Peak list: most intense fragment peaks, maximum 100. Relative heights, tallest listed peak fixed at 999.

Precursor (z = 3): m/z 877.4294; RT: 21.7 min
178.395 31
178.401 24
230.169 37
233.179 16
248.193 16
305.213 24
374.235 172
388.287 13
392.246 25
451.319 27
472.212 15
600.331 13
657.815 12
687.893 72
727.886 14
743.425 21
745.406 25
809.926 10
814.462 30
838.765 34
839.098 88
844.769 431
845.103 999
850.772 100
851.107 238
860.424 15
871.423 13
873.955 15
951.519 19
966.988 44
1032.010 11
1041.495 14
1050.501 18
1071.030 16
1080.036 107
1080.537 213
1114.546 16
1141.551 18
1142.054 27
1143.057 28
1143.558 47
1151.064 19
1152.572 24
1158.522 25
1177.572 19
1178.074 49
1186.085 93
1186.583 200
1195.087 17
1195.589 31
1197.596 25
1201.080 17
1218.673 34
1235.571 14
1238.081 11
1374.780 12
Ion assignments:
y1 451.319
y3 743.425
y4 814.462
y5 951.519
y8 1218.673
y9 1374.780
y9++ 687.893
y10++ 745.406
y11++ 809.926
y12++ 873.955
y14++ 966.988
y16++ 1080.036
b1 472.212
y16-H2O++ 1071.030
b3-H3PO4 600.331
b8-H3PO4 1158.522
b9-H3PO4++ 657.815
b16-H3PO4++ 1041.495
parent-H3PO4+++ 844.769
parent-H2O+++ 871.423
whole tag 305.213
parent-H3PO4+++ iso1 845.103
y16++ iso1 1080.537
Proposed sequence: [+304.2071]-S[+79.9663]PEGEQEDRPGLHAYEK[+304.2071] [99%]
Modifications: a TMTpro tag on the N-terminus, phosphorylation on S1 and a TMTpro tag on K17
Molecular formula: C98[13C]14H175N26[15N]4O40P
Explained intensity: 59%
Bonds covered: 11 of 16
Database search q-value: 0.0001
Source protein: Lymphocyte-specific protein 1 (LSP1, P33241)
Location: 111-127
Observed mass: 2629.266 Da
Stretches of unproven order: P2-E3, G4-E5, P10-L12, Y15-E16

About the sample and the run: organism=Homo sapiens. Experimental condition: extract: phosphopeptide enrichment (Fe-NTA). The peptides result from digestion with trypsin. Instrument: Orbitrap Fusion Lumos, HCD.